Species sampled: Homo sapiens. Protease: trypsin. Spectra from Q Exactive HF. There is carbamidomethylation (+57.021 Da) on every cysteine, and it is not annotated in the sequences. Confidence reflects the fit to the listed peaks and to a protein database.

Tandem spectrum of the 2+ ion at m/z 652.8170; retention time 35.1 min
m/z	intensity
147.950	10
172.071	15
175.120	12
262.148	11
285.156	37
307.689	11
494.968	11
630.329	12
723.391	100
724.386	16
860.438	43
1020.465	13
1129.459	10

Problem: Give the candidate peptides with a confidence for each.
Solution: NGLCHPLNHSR, near certain, 99%

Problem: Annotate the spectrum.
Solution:
mz,ion
172.071,b2
175.120,y1
262.148,y2
285.156,b3
723.391,y6
860.438,y7
1020.465,y8